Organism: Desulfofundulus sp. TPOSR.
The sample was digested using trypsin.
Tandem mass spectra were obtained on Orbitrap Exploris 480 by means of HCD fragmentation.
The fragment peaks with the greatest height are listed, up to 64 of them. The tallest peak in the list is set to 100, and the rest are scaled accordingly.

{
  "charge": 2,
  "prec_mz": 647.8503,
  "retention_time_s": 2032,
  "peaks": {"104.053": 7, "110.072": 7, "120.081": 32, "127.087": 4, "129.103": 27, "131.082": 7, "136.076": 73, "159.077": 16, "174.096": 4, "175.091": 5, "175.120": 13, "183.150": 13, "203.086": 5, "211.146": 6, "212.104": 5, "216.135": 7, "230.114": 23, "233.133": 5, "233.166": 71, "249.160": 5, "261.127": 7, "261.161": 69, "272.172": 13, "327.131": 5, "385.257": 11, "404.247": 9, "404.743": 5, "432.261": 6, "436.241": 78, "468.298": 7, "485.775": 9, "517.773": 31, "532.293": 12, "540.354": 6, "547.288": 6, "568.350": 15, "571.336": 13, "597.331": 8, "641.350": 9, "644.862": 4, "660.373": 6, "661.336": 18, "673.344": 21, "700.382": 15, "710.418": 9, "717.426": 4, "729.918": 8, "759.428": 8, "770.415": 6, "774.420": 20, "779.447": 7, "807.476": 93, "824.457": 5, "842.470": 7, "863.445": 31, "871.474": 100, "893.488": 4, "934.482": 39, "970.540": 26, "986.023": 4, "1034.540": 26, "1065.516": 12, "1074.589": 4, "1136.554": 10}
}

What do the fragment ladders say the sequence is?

The precursor ion at m/z 647.8503 carries charge 2+, so its neutral mass is 1293.686 Da.

y series read C-terminus first; origin at water plus a proton (19.018):
y1 175.120: +156.102 = R
y3 385.257: +210.137 = possibly L/I + P (order not shown)
y4 532.293: +147.036 = M(+15.99)
y5 661.336: +129.043 = E
y6 774.420: +113.084 = L/I
y7 871.474: +97.054 = P
y8 1034.540: +163.066 = Y
How far from the last y ion to MH+? 260.15 = possibly F + L/I (order not shown)

From these steps alone: (260.15 Da)YPLEM[Oxidation](210.137 Da)R. Any L could be I.

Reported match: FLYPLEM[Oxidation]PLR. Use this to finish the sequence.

The gap of 260.15 is FL, calculated 260.152.
The gap of 210.137 is PL, calculated 210.137.
The whole peptide comes to 1293.679 Da, against 1293.686 measured.

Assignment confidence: 0.99
Assignments: y1 (175.120), y3 (385.257), y4 (532.293), y5 (661.336), y6 (774.420), y7 (871.474), y7++ (436.241), y8 (1034.540), y8++ (517.773), b2 (261.161), y4-CH4SO (468.298), y6-CH4SO (710.418), y7-CH4SO (807.476), y8-CH4SO (970.540), y8-CH4SO++ (485.775), a2 (233.166), internal PL-CO (183.150), internal PL (211.146), internal YP (261.127), imm(M) (104.053), imm(F) (120.081), imm(Y) (136.076)